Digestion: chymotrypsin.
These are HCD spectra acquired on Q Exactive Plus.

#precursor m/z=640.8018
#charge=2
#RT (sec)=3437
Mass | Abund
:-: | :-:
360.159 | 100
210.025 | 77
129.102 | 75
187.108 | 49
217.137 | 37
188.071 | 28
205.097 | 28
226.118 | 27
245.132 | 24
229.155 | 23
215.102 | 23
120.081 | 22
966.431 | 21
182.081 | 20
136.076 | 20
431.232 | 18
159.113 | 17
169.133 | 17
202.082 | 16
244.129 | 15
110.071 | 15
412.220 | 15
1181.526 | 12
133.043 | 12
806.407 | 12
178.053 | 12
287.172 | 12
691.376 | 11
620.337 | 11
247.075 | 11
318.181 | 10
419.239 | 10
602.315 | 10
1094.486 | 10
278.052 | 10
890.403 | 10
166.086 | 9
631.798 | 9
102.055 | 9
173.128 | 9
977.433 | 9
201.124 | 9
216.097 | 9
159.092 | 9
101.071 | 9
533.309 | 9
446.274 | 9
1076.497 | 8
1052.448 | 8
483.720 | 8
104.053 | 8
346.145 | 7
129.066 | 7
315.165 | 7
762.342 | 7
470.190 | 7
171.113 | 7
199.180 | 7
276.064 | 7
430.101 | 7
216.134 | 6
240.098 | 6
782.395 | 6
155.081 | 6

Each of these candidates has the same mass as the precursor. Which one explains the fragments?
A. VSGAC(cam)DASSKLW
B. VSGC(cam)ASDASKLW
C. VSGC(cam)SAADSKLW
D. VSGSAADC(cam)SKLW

Selected: A, VSGAC(cam)DASSKLW. Matching b and y ions: 15 for A, 10 for B, 9 for C and 9 for D.

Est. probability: 0.99
Explained peaks: 205.097 -> y1, 318.181 -> y2, 446.274 -> y3, 533.309 -> y4, 620.337 -> y5, 691.376 -> y6, 806.407 -> y7, 966.431 -> y8, 483.720 -> y8(2+), 1094.486 -> y10, 1181.526 -> y11, 187.108 -> b2, 244.129 -> b3, 315.165 -> b4, 1076.497 -> b11, 226.118 -> b3-H2O, 159.113 -> a2, 216.134 -> a3, 287.172 -> a4, 631.798 -> p-H2O(2+), 216.097 -> internal SGA, 133.043 -> immonium C(cam), 159.092 -> immonium W